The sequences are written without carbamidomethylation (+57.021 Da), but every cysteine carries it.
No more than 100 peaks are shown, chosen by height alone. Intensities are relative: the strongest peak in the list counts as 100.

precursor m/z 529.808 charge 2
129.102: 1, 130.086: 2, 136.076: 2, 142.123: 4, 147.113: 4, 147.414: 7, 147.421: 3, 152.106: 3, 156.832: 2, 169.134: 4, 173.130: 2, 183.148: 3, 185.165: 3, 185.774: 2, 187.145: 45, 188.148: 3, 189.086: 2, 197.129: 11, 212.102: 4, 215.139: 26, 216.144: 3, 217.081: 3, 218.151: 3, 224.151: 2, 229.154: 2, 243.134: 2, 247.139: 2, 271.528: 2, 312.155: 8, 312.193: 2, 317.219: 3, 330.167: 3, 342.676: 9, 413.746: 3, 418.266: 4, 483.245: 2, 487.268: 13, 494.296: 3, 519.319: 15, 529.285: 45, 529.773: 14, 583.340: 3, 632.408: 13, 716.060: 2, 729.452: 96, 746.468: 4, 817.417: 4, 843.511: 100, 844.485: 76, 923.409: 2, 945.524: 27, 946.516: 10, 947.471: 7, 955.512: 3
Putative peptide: LTDPLTTVAK, 99%
Mods: none | Formula: C47H83N11O16 | Calculated monoisotopic mass: 1057.6019 Da | Bond coverage: 9 of 9 | Observed mass: 1057.601 Da | Residues the ladder does not order: none
Peaks accounted for: 729.452 [y(7)], 844.485 [y(8)], 187.145 [a(2)], 945.524 [y(9)], 215.139 [b(2)], 519.319 [y(5)], 632.408 [y(6)], 197.129 [b(2)-H2O], 312.155 [b(3)-H2O], 147.113 [y(1)], 418.266 [y(4)], 317.219 [y(3)], 330.167 [b(3)], 216.144 [b(2) M+1], 218.151 [y(2)], 188.148 [a(2) M+1], 217.081 [internal TD], 312.193 [internal PLT], 189.086 [internal TD-CO], 130.086 [y(1)-NH3], 129.102 [y(1)-H2O]

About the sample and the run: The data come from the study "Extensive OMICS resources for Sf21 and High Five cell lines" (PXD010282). Species listed for the study: Spodoptera frugiperda and Trichoplusia ni. Conditions of this sample: strain: High Five; material: cells; extract: tryptic peptides, high pH reversed-phase prefractionated; method: MaxQuant Andromeda peak list, HCD FTMS. The peptides result from digestion with trypsin. Charge deconvolution was applied to those fragments whose charge was readable.